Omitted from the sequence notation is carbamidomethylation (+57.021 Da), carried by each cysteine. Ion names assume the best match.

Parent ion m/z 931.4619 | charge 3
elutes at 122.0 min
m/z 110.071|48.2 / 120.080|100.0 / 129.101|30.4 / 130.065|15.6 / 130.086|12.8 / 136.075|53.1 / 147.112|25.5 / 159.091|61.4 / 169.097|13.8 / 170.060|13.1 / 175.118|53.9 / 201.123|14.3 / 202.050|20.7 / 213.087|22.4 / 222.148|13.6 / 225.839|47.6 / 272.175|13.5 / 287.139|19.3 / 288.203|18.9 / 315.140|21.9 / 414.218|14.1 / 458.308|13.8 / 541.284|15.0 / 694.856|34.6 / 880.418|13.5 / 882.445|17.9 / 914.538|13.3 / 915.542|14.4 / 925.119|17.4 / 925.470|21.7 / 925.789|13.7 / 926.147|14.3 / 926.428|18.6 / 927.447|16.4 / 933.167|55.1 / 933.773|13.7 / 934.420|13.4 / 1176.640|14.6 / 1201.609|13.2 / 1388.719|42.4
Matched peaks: immonium F (120.08); immonium W (159.09); y1 (175.12); int(SI) (201.12); int(PD) (213.09); y2 (288.20); b2 (315.14); b3 (414.22); y4 (458.31); y12²⁺ (694.86); y8 (914.54); y8 M+1 (915.54); prec-H2O³⁺ (925.47); prec-NH3³⁺ (925.79); y10 (1176.64); y12 (1388.72)
Assignment: WQVLVDSITGMSSPDFDNQTLAVLR
Confidence: 90%
Mods: none
Elemental formula: C123H194N32O40S
Calculated monoisotopic mass: 2791.3851 Da
Precursor error: -7.6 ppm
Backbone bonds with an ion: 8 of 24
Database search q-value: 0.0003
Protein: Microspherule protein 1 (MCRS1, Q96EZ8)
Stretches of unproven order: W1-Q2, L4-S13, P14-D15, F16-D17, N18-L21, A22-V23

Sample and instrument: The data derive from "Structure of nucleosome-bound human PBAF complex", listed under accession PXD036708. Source organism: Homo sapiens. Experimental condition: strain: Expi293F; material: purified recombinant PBAF complex bound to acetylated nucleosome; treatment: DSS cross-linking with ADP-BeF3. The proteins had been digested by trypsin. The instrument in this experiment was Q Exactive; ions were fragmented by HCD.